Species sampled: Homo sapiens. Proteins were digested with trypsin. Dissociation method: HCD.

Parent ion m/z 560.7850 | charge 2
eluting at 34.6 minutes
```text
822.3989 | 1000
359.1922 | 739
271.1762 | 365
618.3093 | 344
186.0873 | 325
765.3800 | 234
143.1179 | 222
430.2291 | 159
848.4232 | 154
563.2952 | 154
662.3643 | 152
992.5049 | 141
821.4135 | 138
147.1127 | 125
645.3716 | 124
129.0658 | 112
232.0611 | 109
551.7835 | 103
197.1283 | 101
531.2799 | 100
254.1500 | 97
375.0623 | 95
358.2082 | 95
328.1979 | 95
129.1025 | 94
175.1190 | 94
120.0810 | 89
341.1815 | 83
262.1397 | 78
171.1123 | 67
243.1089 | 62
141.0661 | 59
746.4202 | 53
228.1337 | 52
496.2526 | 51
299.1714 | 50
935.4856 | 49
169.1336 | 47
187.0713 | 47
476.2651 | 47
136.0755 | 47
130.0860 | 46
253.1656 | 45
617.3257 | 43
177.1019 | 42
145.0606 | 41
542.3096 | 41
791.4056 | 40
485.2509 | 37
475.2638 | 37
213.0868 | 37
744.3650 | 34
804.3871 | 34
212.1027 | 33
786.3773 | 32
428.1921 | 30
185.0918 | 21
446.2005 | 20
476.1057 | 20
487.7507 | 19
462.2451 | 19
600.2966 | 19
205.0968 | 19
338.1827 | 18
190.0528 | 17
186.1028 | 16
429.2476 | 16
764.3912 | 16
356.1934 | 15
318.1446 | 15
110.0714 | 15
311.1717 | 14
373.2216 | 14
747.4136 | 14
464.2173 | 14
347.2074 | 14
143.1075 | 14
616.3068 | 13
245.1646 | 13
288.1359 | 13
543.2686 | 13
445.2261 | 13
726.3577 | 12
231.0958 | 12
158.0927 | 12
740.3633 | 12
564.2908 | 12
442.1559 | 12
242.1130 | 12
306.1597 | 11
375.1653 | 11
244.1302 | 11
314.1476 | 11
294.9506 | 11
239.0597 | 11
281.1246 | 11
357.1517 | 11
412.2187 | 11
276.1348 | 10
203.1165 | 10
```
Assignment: GAGLGFSTAPN(+0.98)K
Estimated probability: 99%
Formula: C49H77N13O17
Theoretical neutral mass: 1119.5560 Da
Precursor mass error: -0.5 ppm
Backbone bonds with an ion: 10 of 11
From protein: Lysine-rich nucleolar protein 1 (KNOP1, Q1ED39)
Taxon: Homo sapiens
Neutral mass: 1119.555 Da
Order not fixed by the main ion series: G1-A2
Peak labels: 147.1127 (y1); 262.1397 (y2); 359.1922 (y3); 430.2291 (y4); 531.2799 (y5); 618.3093 (y6); 765.3800 (y7); 822.3989 (y8); 935.4856 (y9); 992.5049 (y10); 129.0658 (b2); 186.0873 (b3); 299.1714 (b4); 356.1934 (b5); 129.1025 (y1-H2O); 130.0860 (y1-NH3); 244.1302 (y2-H2O); 341.1815 (y3-H2O); 412.2187 (y4-H2O); 600.2966 (y6-H2O); 804.3871 (y8-H2O); 487.7507 (y10-H2O^2); 338.1827 (b5-H2O); 485.2509 (b6-H2O); 744.3650 (b9-H2O); 158.0927 (a3); 271.1762 (a4); 328.1979 (a5); 551.7835 (parent-H2O^2); 143.1179 (internal GL-CO); 171.1123 (internal GL); 177.1019 (internal GF-CO); 185.0918 (internal PN(+0.98)-CO); 205.0968 (internal GF); 213.0868 (internal PN(+0.98)); 228.1337 (internal GLG); 120.0810 (imm F)